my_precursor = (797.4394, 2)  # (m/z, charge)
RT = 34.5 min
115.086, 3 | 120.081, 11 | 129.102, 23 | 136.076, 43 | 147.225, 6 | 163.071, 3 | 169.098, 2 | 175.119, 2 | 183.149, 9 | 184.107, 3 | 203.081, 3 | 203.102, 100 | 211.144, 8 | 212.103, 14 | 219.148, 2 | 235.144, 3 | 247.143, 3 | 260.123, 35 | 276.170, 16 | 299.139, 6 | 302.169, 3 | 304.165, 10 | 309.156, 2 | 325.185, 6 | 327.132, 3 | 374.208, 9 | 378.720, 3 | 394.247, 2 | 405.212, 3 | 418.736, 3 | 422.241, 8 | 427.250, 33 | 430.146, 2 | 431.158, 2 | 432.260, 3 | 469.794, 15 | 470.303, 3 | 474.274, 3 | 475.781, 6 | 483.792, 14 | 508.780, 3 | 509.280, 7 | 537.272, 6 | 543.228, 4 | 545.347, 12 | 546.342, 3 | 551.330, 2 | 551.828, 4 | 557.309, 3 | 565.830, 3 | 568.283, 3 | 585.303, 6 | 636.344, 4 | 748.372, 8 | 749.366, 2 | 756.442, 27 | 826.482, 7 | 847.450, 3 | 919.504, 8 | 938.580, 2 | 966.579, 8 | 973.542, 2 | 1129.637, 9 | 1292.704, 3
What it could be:
1) [Carbamidomethyl]-VFKLPNPLYYVPS (medium)
Neutral mass: 1592.864 Da
Assigned peaks:
| m/z | ion |
|---|---|
| 120.081 | immonium F |
| 129.102 | a1 |
| 136.076 | immonium Y |
| 183.149 | internal-LP-CO |
| 184.107 | internal-PN-CO |
| 203.102 | y2 |
| 211.144 | internal-LP |
| 212.103 | internal-PN |
| 276.170 | a2 |
| 299.139 | internal-YY-CO |
| 302.169 | y3 |
| 304.165 | b2 |
| 309.156 | internal-PNP |
| 325.185 | internal-LPN |
| 327.132 | internal-YY |
| 374.208 | internal-PLY |
| 378.720 | b6(2+) |
| 418.736 | b7-NH3(2+) |
| 422.241 | internal-LPNP |
| 427.250 | b7(2+) |
| 432.260 | b3 |
| 483.792 | b8(2+) |
| 537.272 | internal-PLYY |
| 545.347 | b4 |
| 585.303 | internal-PNPLY |
| 756.442 | b6 |
| 938.580 | a8 |
| 966.579 | b8 |
| 1129.637 | b9 |
| 1292.704 | b10 |

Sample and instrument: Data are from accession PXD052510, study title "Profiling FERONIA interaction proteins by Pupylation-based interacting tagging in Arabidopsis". Species of origin: Arabidopsis thaliana. Sample conditions: strain: Col-0; extract: anti-FLAG immunoprecipitation of pupylated proteins. Enzyme used for proteolysis: trypsin. MS instrument: Orbitrap Fusion Lumos | fragmentation: HCD.